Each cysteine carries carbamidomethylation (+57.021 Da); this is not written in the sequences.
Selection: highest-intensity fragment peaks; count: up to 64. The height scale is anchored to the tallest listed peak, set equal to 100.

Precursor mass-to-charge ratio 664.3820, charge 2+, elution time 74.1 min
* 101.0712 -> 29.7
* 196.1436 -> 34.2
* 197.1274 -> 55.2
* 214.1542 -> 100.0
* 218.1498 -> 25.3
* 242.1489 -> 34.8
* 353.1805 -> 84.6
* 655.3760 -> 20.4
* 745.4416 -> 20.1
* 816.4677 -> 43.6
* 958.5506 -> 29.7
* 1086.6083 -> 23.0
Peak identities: 101.07 a1 | 214.15 a2 | 218.15 y2 | 242.15 b2 | 353.18 b3-NH3 | 655.38 precursor-H2O++ | 745.44 y7 | 958.55 y10 | 1086.61 y11
Plausible peptides:
* QIQAAATLLAEAK | 90%
PTMs: none
Formula: C58H102N16O19
Precursor error: -1.0 ppm
Intensity explained: 73%
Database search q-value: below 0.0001
Order not shown by the fragments: Q1-I2, T7-E11, A12-K13

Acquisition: The sample is from Microbacterium sp. Conditions of this sample: strain: Viu2A. Proteins were cut into peptides with trypsin. Acquisition was done on Q Exactive HF.